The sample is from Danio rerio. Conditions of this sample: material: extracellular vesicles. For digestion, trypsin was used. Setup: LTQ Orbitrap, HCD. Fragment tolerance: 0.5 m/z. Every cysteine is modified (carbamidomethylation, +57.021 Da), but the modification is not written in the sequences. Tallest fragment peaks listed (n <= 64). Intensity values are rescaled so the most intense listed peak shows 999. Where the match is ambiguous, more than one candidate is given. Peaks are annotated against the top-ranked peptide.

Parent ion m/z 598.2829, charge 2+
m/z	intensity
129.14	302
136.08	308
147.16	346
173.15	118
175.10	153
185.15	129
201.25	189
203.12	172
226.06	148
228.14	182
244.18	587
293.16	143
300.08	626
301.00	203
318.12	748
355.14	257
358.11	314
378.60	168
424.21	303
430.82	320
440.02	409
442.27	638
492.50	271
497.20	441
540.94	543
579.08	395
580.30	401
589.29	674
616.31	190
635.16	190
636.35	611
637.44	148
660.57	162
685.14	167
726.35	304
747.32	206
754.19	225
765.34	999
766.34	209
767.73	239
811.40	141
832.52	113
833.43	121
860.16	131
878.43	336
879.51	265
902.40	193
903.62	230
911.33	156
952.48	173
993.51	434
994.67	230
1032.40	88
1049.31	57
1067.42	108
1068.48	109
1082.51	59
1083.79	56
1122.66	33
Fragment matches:
m/z 147.16: y1+
m/z 244.18: y2+
m/z 442.27: y4+
m/z 636.35: y6+
m/z 765.34: y7+
m/z 878.43: y8+
m/z 440.02: y8++
m/z 993.51: y9+
m/z 497.20: y9++
m/z 540.94: y10++
m/z 203.12: b2+
m/z 318.12: b3+
m/z 754.19: b7+
m/z 952.48: b9+
m/z 1049.31: b10+
m/z 129.14: y1-H2O+
m/z 185.15: b2-H2O+
m/z 300.08: b3-H2O+
m/z 833.43: b8-H2O+
m/z 175.10: a2+
m/z 589.29: parent-H2O++
m/z 637.44: y6+ isotope
m/z 766.34: y7+ isotope
m/z 994.67: y9+ isotope
Best candidate: DSDLEGHPTPK
How sure: near certain, 99%
Other contenders: n/a
Mods: none; Calculated monoisotopic mass: 1194.5517 Da; Mass error: -0.4 ppm; Bonds covered: 8 of 10; Protein's organism: Danio rerio; Neutral mass: 1194.551 Da; Termini: one end was not made by the enzyme